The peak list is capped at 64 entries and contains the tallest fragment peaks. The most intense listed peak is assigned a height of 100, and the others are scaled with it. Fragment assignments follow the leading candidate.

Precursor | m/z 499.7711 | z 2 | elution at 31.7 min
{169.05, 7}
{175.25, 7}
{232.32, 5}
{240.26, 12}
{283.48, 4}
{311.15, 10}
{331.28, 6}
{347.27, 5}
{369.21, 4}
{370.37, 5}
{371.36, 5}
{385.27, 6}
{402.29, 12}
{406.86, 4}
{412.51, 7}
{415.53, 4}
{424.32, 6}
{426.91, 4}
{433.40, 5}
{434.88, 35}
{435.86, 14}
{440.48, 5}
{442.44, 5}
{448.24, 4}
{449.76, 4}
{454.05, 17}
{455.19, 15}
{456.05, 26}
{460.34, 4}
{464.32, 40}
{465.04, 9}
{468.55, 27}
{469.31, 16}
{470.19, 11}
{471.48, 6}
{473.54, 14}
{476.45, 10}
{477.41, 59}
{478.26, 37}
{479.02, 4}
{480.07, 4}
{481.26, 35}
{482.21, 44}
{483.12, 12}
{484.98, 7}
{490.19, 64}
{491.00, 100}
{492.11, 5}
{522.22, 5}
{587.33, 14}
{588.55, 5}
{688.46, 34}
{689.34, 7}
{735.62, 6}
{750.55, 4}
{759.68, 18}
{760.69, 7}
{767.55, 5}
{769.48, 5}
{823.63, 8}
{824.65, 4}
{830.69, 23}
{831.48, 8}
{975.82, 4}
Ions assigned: {"175.25": "y1", "232.32": "y2", "331.28": "y3", "402.29": "y4", "473.54": "y5", "587.33": "y6", "688.46": "y7", "759.68": "y8", "830.69": "y9", "464.32": "y10^2+", "169.05": "b2", "240.26": "b3", "311.15": "b4", "412.51": "b5", "767.55": "b9", "385.27": "y4-NH3", "750.55": "b9-NH3", "491.00": "precursor-H2O^2+", "689.34": "y7 iso1", "760.69": "y8 iso1"}
Candidate peptides: {"APAATNAAVGR": "confident"}
Formula: C41H71N15O14; Calculated monoisotopic mass: 997.5305 Da; Explained intensity: 37%; Protein: DUF2147 domain-containing protein (MXAN_2208, Q1DA93); Residues: 26-36; Species: Myxococcus xanthus; Order not fixed by the main ion series: none

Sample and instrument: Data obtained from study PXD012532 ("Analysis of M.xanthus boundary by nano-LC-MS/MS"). Species sampled: Myxococcus xanthus DK 1622. Sample conditions: strain: DK1622; material: colony cells from interaction zone; medium: CTT agar (1.5%); pairing: wild type with wild type (non-boundary); genotype: wild type. Peptides were generated by digestion with trypsin. The peptide ions were fragmented by CID; the mass spectrometer was LTQ Orbitrap Velos. Fragment masses are of low resolution, good to about 0.5 m/z.